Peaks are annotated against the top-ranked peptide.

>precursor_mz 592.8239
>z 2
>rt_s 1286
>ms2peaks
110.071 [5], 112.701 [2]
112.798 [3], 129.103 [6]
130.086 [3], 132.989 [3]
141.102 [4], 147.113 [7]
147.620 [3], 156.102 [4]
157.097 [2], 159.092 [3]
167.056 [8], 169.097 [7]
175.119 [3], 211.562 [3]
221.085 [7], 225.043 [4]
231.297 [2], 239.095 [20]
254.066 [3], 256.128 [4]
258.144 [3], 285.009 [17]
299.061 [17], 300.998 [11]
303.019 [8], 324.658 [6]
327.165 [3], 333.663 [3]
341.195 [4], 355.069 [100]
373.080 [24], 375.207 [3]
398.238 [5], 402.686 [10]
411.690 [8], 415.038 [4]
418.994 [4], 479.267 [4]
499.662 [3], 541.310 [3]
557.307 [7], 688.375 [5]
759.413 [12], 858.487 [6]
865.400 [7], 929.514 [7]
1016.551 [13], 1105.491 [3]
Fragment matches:
147.11 → y1 +K
341.20 → y3 +HG
541.31 → y4 +K[Lactyl]
688.38 → y5 +F
759.41 → y6 +A
858.49 → y7 +V
929.51 → y8 +A
1016.55 → y9 +S
557.31 → y10++ +P
169.10 → b2 +AP
256.13 → b3 +S
327.17 → b4 +A
129.10 → y1-H2O
130.09 → y1-NH3
479.27 → b6-H2O
141.10 → a2
258.14 → internal SAV
110.07 → immonium H
Plausible peptides:
* APSAVAFK[Lactyl]HGK - 0.90
Modifications: lactylation on K8; Bond coverage: 9 of 10; Protein match: TEP1-F (LOC113203201, A0A6J1RXP8); Residues: 231-241

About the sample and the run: Species: Frankliniella sp. BIOUG14947-G11. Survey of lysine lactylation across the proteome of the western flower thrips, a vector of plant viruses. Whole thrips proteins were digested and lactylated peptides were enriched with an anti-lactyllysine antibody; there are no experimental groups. The sample: material: whole insect; extract: anti-lactyllysine immunoaffinity enrichment. The protease used was trypsin. Instrument used: Q Exactive HF. Fragmentation used: HCD.